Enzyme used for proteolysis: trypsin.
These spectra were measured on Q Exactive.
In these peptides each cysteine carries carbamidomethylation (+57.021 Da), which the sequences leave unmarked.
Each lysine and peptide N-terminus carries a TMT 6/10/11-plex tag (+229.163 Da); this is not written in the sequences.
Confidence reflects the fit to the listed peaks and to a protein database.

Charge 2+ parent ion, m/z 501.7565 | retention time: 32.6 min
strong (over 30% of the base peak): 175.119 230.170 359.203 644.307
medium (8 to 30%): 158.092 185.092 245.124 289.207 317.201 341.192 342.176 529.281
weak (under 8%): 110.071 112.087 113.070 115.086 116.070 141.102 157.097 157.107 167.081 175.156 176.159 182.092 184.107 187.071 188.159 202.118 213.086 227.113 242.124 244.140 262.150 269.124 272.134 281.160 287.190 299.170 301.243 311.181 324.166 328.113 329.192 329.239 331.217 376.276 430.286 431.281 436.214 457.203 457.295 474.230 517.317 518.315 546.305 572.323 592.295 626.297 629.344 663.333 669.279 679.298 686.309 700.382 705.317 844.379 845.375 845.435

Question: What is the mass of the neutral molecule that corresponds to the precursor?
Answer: Neutral mass = 2 × (m/z − 1.00728) = 1001.498 Da.

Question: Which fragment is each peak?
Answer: 175.12 = y1, 262.15 = y2, 359.20 = y3, 474.23 = y4, 686.31 = y6, 317.20 = b1, 529.28 = b3, 644.31 = b4, 157.11 = y1-18, 158.09 = y1-17, 244.14 = y2-18, 245.12 = y2-17, 341.19 = y3-18, 342.18 = y3-17, 457.20 = y4-17, 669.28 = y6-17, 626.30 = b4-18, 289.21 = a1, 157.10 = int. PS-28, 167.08 = int. PS-18, 185.09 = int. PS, 213.09 = int. PD, 328.11 = int. PDD, 112.09 = immonium R-17, 230.17 = intact tag

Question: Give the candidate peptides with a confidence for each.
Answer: SPDDPSR
Estimated probability: 99%
Close rivals: nothing close

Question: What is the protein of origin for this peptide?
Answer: Alpha-enolase (ENO1, P06733), residues 263 to 269.

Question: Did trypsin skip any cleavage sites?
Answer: None were missed.

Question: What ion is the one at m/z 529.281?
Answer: What appears at m/z 529.281 is b3, namely the first 3 residues (SPD), charge 1+.